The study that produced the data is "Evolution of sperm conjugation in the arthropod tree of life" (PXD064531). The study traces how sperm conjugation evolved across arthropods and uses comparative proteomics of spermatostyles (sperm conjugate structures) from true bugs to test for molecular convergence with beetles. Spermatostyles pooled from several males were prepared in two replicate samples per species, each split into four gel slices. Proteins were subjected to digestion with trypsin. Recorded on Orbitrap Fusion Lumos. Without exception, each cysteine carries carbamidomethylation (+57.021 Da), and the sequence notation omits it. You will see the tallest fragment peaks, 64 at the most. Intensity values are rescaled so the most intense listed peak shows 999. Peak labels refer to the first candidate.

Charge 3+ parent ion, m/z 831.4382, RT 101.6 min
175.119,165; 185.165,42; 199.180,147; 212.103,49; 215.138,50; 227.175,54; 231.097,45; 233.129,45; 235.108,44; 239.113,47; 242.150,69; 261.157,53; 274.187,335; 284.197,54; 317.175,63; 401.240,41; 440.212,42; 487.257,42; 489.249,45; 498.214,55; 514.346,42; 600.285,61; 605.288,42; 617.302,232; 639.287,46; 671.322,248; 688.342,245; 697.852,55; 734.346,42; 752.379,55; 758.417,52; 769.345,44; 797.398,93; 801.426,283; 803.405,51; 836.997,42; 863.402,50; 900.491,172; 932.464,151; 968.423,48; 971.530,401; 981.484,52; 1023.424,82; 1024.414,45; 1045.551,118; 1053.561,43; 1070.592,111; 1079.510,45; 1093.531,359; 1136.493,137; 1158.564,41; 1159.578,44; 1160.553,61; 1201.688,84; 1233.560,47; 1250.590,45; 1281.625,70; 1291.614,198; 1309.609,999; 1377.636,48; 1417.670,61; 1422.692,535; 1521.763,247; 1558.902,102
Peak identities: nothing assigned
Ranking: no reliable match